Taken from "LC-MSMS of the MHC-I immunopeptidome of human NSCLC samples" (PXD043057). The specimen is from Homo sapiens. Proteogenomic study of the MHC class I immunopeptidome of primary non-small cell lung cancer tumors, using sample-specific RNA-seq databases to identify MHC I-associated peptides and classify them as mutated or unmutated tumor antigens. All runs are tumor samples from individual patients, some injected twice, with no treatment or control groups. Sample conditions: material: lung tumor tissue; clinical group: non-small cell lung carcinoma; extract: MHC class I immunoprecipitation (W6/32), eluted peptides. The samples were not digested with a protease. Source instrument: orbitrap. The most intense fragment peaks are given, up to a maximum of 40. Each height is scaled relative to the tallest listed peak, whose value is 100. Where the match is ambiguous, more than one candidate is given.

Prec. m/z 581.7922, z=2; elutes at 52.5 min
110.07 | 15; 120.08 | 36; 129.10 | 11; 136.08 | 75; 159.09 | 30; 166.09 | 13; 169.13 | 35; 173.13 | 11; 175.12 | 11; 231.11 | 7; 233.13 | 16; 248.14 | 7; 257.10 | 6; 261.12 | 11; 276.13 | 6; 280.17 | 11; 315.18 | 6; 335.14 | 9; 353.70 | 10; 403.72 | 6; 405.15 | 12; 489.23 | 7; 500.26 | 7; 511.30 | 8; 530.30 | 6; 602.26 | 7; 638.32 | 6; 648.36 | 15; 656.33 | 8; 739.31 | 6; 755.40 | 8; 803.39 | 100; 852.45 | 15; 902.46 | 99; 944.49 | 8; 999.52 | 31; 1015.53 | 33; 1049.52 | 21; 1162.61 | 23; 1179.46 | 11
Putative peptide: YPVSARHWF - 99%
Modifications: none
Bonds covered: 5 of 8
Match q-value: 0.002
Protein: V-type proton ATPase subunit S1 (ATP6AP1, Q15904)
Marked peaks:
110.07: imm H
120.08: imm F
136.08: imm Y
159.09: imm W
166.09: y1
233.13: a2
261.12: b2
315.18: internal SAR
489.23: y3
500.26: y8++
511.30: internal PVSAR
648.36: internal PVSARH
803.39: y6
902.46: y7
999.52: y8